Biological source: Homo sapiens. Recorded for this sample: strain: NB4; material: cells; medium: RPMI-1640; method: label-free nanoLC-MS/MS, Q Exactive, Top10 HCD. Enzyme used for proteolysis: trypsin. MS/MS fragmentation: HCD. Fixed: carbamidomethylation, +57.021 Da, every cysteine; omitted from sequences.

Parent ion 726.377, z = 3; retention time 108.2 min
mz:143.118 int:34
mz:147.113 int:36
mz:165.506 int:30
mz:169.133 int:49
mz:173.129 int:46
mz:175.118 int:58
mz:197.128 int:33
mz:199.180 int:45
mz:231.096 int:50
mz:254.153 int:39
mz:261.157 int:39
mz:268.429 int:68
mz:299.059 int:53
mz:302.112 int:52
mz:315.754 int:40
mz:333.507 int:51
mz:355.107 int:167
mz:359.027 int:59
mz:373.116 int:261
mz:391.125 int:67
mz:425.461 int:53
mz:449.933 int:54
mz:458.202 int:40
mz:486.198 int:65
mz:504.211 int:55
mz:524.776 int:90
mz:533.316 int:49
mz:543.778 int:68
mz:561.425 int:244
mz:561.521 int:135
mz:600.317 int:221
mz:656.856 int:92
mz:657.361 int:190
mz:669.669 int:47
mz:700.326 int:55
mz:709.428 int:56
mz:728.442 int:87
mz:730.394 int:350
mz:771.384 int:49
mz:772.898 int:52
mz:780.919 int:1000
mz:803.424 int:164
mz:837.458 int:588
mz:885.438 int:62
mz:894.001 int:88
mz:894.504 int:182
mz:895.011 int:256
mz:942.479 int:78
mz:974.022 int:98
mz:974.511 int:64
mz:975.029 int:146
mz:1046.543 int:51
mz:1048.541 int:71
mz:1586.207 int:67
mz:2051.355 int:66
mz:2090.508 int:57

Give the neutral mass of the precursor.
With 1.00728 as the proton mass, (m/z − 1.00728) × 3 = 2176.109 Da.

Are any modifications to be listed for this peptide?
Nope.

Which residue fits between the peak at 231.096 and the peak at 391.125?
The observed gap, 160.029, agrees with the residue mass of cysteine (C) with carbamidomethylation, 160.031.

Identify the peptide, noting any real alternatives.
ETCLITFLLAGIECPRGAR
Certainty: 99%

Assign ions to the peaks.
y1 175.118 | b2 231.096 | internal FL 261.157 | b3-H2O 373.116 | b3 391.125 | b4-H2O 486.198 | b4 504.211 | y10^2 543.778 | y11^2 600.317 | y12^2 656.856 | b6-H2O 700.326 | y13^2 730.394 | y14^2 780.919 | y15^2 837.458 | y16^2 894.001 | y16^2 isotope 894.504 | y16^2 2nd isotope 895.011 | y17^2 974.022

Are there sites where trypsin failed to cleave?
It contains 1, located after R16.